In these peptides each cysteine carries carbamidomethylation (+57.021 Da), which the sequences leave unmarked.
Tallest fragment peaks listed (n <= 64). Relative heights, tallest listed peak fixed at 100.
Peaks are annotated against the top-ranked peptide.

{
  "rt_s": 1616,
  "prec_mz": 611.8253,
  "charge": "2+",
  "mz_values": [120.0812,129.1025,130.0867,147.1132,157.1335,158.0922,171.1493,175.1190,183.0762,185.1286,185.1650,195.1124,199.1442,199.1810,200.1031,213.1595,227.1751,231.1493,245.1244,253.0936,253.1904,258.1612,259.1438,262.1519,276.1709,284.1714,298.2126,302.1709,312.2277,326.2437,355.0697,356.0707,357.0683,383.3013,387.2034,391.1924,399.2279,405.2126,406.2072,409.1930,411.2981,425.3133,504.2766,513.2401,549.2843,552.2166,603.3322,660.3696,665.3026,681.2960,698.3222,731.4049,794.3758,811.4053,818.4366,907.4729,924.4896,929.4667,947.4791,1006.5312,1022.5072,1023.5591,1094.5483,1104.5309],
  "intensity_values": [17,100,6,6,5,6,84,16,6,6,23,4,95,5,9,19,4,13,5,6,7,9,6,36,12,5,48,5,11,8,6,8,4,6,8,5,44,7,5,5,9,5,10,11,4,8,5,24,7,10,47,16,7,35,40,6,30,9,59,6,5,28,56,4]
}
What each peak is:
  175.1190 y1
  262.1519 y2
  391.1924 y3
  504.2766 y4
  660.3696 y6
  731.4049 y7
  818.4366 y8
  947.4791 y9
  1094.5483 y10
  276.1709 b2
  405.2126 b3
  158.0922 y1-NH3
  245.1244 y2-NH3
  929.4667 y9-H2O
  258.1612 b2-H2O
  259.1438 b2-NH3
  387.2034 b3-H2O
  120.0812 Imm-F
Leading candidate: KFESAGVIESR
Reliability: firm, 99%
Could also be: none close
Mods: none
Chemical formula: C53H87N15O18
Calculated mass: 1221.6354 Da
Precursor mass error: +0.6 ppm
Explained intensity: 30%
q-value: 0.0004
Stretches of unproven order: G6-V7

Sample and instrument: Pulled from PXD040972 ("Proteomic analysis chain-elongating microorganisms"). Peptides were generated by digestion with trypsin. Acquisition: HCD on Q Exactive.